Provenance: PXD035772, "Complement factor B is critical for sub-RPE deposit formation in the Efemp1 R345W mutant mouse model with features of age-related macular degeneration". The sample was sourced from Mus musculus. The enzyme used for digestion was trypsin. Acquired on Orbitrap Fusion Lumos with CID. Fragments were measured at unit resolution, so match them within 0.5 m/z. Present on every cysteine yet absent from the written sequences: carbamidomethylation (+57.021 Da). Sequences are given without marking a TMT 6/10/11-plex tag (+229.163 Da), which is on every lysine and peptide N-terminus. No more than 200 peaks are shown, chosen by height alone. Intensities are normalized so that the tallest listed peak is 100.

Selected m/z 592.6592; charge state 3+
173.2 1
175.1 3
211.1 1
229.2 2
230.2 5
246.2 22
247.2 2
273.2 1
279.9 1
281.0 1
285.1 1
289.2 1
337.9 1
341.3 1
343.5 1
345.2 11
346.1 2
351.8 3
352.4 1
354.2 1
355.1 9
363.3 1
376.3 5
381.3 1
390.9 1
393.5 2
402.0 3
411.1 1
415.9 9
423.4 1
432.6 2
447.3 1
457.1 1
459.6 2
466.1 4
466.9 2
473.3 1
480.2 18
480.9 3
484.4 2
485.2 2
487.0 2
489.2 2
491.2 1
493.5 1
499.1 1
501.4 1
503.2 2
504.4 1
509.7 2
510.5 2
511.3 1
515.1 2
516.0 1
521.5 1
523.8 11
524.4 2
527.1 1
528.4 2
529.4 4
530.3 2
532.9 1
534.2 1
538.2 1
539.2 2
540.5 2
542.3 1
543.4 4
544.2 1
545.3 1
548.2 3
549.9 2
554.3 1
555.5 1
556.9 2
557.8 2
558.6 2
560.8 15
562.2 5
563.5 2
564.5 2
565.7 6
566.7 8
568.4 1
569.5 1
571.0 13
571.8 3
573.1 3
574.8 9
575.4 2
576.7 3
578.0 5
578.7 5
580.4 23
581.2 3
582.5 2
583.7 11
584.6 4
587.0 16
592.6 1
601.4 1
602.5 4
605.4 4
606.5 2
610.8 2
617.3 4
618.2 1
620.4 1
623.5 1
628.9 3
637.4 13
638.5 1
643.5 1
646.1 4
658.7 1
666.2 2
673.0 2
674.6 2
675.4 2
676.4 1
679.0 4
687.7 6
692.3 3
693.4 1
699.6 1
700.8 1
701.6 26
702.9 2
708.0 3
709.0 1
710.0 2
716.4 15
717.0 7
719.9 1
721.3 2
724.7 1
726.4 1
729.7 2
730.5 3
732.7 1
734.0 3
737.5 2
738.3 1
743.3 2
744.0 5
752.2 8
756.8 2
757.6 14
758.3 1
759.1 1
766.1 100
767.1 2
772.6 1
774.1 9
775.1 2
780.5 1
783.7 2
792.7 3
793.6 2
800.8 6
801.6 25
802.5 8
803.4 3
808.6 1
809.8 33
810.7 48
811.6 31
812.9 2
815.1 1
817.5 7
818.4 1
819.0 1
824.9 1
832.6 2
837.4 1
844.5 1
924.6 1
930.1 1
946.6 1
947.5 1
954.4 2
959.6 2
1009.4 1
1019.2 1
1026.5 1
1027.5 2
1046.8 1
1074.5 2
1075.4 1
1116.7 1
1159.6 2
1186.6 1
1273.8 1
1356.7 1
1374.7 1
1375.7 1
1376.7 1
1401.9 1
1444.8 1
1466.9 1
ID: DKQESLNQEAR
Chance of being right: 0.99
Calculated monoisotopic mass: 1774.9579 Da
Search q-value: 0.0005
Protein: Sodium/potassium/calcium exchanger 1 (Slc24a1, Q91WD8)
Protein's organism: Mus musculus
Order not shown by the fragments: K2-Q3
Marked peaks:
175.1	y1+
246.2	y2+
345.2	b1+
415.9	b3++
480.2	b4++
523.8	b5++
580.4	b6++
587.0	p-H2O+++
617.3	y5+
618.2	y5+ iso1
637.4	b7++
674.6	a2+
701.6	b8++
716.4	y10++
730.5	y6+
766.1	b9++
801.6	b10++
817.5	y7+
818.4	y7+ iso1
959.6	b4+